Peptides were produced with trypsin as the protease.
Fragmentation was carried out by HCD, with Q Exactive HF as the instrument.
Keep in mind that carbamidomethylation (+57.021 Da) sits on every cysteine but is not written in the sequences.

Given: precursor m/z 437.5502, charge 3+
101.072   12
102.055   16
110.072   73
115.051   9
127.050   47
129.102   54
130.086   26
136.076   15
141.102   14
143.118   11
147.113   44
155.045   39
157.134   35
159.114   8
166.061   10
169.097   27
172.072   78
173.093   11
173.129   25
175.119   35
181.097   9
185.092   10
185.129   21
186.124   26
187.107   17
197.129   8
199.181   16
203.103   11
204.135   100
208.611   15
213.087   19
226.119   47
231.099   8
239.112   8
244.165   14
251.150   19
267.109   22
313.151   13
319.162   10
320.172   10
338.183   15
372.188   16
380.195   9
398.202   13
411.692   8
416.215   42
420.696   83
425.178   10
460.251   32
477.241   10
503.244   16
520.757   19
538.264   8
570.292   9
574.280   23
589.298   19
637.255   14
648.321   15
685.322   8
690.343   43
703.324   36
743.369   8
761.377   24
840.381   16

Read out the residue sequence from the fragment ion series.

From precursor m/z 437.5502 and charge 3+, the neutral mass comes to 1309.629 Da.

y series from the C-terminal end, starting value H2O + H+ (19.018):
y1 147.113: +128.095 = K
y2 204.135: +57.022 = G
y3 319.162: +115.027 = D
y4 416.215: +97.053 = P
y5 503.244: +87.029 = S
y6 574.280: +71.036 = A
y7 703.324: +129.044 = E
y8 840.381: +137.057 = H
Between the last y ion and the whole peptide (MH+): 470.26 = a gap, not read here

The steps fix [470.26 Da]HEASPDGK, where a mass stands for residues that they leave open.

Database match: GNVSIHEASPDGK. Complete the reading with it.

470.26: GNVSI, 470.249 by calculation
The whole peptide comes to 1309.626 Da, against 1309.629 measured.

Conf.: almost certain, 99%
Ions assigned: {"204.135": "y2+", "420.696": "y8++", "172.072": "b2+", "110.072": "imm H", "129.102": "y1-H2O+", "147.113": "y1+", "416.215": "y4+", "155.045": "b2-NH3+", "703.324": "y7+", "130.086": "y1-NH3+", "186.124": "y2-H2O+", "574.280": "y6+", "267.109": "int HE", "520.757": "y10++", "251.150": "int IH", "213.087": "int PD", "187.107": "y2-NH3+", "503.244": "y5+", "840.381": "y8+", "102.055": "imm E", "338.183": "int SIH", "208.611": "y4++", "398.202": "y4-H2O+", "185.092": "int SP", "425.178": "int HEAS", "477.241": "y9++", "320.172": "int SIH-H2O", "319.162": "y3+", "380.195": "int IHE", "570.292": "y11++", "239.112": "int HE-CO", "685.322": "y7-H2O+", "411.692": "y8-H2O++"}
Probable co-eluting peptide: LATEAVDR [z=2] - y1+ 175.119, b2+ 185.129, y4+ 460.251, y5+ 589.298, y6+ 690.343, y7+ 761.377